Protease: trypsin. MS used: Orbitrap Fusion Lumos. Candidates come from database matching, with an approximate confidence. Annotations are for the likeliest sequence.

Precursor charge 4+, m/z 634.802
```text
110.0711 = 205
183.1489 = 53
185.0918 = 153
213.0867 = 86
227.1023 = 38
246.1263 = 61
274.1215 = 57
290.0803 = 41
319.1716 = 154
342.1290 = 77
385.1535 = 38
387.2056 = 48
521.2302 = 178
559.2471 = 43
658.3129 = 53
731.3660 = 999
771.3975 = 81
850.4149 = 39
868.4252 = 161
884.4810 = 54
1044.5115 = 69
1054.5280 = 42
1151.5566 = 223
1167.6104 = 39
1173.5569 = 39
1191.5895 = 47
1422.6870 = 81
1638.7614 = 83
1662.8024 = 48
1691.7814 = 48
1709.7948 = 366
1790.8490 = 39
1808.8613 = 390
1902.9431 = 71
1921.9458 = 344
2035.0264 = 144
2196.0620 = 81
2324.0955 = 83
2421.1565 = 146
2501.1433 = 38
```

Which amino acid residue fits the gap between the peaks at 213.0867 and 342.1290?
The spacing of 129.0423 matches glutamate (E), whose residue mass is 129.0426.

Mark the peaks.
731.3660 y(7), 1808.8613 y(16), 1709.7948 y(15), 1921.9458 y(17), 1151.5566 y(10), 110.0711 immonium H, 521.2302 y(5), 868.4252 y(8), 319.1716 y(3), 185.0918 a(2), 2421.1565 y(21), 2035.0264 y(18), 213.0867 b(2), 1638.7614 y(14), 2324.0955 y(20), 1422.6870 y(12), 342.1290 b(3), 246.1263 int. C[Carbamidomethyl]L-CO, 274.1215 int. C[Carbamidomethyl]L, 1691.7814 y(15)-H2O, 387.2056 int. C[Carbamidomethyl]LL, 290.0803 int. EC[Carbamidomethyl], 1790.8490 y(16)-H2O, 850.4149 y(8)-H2O, 227.1023 int. PE

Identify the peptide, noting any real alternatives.
- DPEC[Carbamidomethyl]LLVATDRDPWHPLSDGSR	confident

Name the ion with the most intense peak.
The signal at m/z 731.3660 corresponds to y(7), namely the last 7 residues (PLSDGSR), charge 1+.